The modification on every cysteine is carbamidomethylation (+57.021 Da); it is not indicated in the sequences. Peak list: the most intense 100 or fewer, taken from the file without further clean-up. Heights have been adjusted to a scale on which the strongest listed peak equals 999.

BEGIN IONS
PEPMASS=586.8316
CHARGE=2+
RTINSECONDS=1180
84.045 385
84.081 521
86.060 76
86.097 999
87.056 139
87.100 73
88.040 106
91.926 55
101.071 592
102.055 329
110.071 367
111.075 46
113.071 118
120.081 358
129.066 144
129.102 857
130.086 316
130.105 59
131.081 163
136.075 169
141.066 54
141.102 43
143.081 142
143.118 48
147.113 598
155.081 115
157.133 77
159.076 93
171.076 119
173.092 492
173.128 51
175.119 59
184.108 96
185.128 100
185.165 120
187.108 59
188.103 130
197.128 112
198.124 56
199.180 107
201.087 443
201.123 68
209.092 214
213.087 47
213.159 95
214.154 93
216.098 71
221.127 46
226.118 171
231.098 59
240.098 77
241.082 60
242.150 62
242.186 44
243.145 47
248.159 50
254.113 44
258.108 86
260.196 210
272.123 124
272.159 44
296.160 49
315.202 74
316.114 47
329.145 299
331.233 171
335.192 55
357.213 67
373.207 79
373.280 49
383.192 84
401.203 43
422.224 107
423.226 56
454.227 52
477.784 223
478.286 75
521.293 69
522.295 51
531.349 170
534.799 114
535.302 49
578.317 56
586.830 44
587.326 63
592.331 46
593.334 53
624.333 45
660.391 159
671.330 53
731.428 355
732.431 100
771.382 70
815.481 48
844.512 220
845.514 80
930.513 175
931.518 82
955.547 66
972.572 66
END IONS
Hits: {"KNDELEIALK": "99%"}
Mods: none | Formula: C51H89N13O18 | Calculated monoisotopic mass: 1171.6449 Da | Precursor mass error: +3.2 ppm | Share of listed intensity explained: 38% | Bonds covered: 5 of 9 | Source protein: Oxygen sensor histidine kinase NreB (degS, L7VP30) | Position in protein: 58-67 | Taxon: Thermoclostridium stercorarium | Residues the ladder does not order: K1-N2, E4-I7
Assigned peaks:
84.045: Imm-E-H2O
84.081: Imm-K-NH3
86.097: Imm-L/I
87.056: Imm-N
87.100: Imm-L/I M+1
88.040: Imm-D
102.055: Imm-E
129.102: y1-H2O
130.086: y1-NH3
130.105: y1-H2O M+1
147.113: y1
226.118: b2-NH3
242.186: y2-H2O
243.145: b2
260.196: y2
331.233: y3
578.317: parent-NH3++
586.830: parent++
587.326: parent++ M+1
815.481: y7
930.513: y8
931.518: y8 M+1

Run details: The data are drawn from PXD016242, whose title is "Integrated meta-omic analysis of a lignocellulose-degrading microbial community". Sample conditions: organism: SEM1b microbial consortium (Ruminiclostridium thermocellum, Coprothermobacter proteolyticus, Methanothermobacter thermautotrophicus and others); material: cells from culture; medium: spruce cellulose medium; time: 13 h. The protease here was trypsin. MS instrument: Q Exactive | fragmentation: HCD.